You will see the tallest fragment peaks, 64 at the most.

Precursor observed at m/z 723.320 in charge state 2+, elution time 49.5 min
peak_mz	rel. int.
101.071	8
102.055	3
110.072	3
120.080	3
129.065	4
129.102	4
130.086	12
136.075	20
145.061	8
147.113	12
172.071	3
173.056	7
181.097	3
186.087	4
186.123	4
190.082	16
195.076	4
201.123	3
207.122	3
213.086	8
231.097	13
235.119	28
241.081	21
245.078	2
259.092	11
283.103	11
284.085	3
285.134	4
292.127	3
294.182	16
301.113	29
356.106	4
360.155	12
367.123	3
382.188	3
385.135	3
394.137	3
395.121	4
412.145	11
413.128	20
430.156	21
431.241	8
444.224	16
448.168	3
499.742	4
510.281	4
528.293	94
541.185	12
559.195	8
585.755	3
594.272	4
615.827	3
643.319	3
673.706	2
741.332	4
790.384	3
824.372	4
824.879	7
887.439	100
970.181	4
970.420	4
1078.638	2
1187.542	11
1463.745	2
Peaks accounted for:
147.11	y1 +K
294.18	y2 +F
431.24	y3 +H
528.29	y4 +P
643.32	y5 +D
790.38	y6 +F
887.44	y7 +P
444.22	y7 2+
1187.54	y10 +NGQ[Deamidated]
594.27	y10 2+
259.09	b2 +EE
430.16	b4 +NG
559.20	b5 +Q[Deamidated]
129.10	y1-H2O
130.09	y1-NH3
510.28	y4-H2O
499.74	y8-H2O 2+
241.08	b2-H2O
356.11	b3-NH3
412.15	b4-H2O
413.13	b4-NH3
541.19	b5-H2O
102.06	a1
231.10	a2
172.07	int(NG)
207.12	int(PH-CO)
213.09	int(DP)
235.12	int(PH)
283.10	int(ENG-H2O)
285.13	int(HF)
301.11	int(ENG)
360.16	int(PFD)
382.19	int(PHF)
741.33	int(PFDPHF)
110.07	immonium H
120.08	immonium F
Proposed sequence: EENGQ[Deamidated]PFDPHFK (likely); or EEN[Deamidated]GQPFDPHFK (unlikely)
Too few site-determining ions to place the modification firmly.
Protein match: Cytochrome P450 2J2 (CYP2J2, P51589); Protein positions: 172-183; Measured neutral mass: 1444.625 Da

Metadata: Biological source: Homo sapiens. Sample details: method: Q Exactive, LC-MS/MS. The protease used was trypsin. Ion dissociation was performed by HCD.